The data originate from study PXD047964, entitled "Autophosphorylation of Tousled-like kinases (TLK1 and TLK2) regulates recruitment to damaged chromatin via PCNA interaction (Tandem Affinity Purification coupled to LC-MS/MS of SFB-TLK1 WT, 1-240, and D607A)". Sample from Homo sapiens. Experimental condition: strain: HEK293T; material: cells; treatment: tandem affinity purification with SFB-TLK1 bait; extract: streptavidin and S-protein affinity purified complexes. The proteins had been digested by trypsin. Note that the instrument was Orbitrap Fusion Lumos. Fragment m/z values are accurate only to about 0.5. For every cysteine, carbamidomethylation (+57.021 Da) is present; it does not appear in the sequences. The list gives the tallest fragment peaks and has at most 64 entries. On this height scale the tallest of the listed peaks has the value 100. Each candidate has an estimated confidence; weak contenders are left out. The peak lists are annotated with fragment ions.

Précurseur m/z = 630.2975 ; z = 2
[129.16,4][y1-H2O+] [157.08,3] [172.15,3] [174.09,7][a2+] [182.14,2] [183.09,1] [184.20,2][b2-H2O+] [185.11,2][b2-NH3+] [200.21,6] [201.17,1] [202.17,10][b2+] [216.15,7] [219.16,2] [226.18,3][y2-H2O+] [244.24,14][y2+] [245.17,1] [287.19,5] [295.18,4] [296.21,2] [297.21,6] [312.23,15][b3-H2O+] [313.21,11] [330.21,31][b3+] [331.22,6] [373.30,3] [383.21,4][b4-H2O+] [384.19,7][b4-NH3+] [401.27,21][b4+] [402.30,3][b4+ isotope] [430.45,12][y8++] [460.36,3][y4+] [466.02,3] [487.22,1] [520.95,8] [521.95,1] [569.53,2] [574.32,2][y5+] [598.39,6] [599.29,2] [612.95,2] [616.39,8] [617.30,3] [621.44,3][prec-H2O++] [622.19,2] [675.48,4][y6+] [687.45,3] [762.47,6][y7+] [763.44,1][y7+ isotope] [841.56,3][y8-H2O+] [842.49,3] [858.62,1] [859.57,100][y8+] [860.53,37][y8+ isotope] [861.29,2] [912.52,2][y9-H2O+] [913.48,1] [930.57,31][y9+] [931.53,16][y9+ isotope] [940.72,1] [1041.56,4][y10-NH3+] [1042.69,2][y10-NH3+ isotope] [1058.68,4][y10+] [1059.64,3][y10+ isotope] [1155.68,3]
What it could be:
1. NSQAPSTNSEPK | 0.99
Modifications: none | Monoisotopic mass: 1258.5790 Da | Bonds covered: 8 of 11 | From protein: Serine/threonine-protein kinase tousled-like 1 (TLK1, Q9UKI8) | Location: 356-367 | Species: Homo sapiens | Stretches of unproven order: N1-S2, S9-E10, P11-K12